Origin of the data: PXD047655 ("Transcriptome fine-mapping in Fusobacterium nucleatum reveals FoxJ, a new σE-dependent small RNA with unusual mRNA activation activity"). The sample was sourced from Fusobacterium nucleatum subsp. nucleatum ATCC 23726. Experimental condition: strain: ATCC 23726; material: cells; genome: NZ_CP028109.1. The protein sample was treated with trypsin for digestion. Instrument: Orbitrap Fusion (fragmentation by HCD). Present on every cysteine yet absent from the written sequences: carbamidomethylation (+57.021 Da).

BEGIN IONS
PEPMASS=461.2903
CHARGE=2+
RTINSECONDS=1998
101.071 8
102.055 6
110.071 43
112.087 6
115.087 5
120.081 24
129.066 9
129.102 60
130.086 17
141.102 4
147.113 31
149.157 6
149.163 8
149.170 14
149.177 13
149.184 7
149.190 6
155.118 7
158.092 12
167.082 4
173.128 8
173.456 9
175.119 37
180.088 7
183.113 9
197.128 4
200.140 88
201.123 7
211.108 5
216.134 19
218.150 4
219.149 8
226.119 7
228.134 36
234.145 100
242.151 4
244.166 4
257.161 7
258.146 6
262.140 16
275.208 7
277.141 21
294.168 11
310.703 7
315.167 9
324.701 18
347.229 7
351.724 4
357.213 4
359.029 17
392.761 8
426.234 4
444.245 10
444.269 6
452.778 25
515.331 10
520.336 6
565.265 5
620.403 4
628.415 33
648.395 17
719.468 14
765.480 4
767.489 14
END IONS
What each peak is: imm. Q at 101.071; imm. H at 110.071; imm. R-NH3 at 112.087; y1-NH3 at 158.092; y1 at 175.119; y2-NH3 at 257.161; b2-NH3 at 277.141; b2 at 294.168; b5^2+ at 324.701; y6^2+ at 392.761; precursor-NH3^2+ at 452.778; y4 at 515.331; b4 at 520.336; a5 at 620.403; y5 at 628.415; b5 at 648.395; y6-NH3 at 767.489
Best hit: HRILQVR (prob. 99%)
Mass error: -0.8 ppm
Explained intensity: 30%
Cleavages seen: 6 of 6
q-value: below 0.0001
Protein: Tyrosine phenol-lyase (tpl, Q8RHM6)
Observed mass: 920.566 Da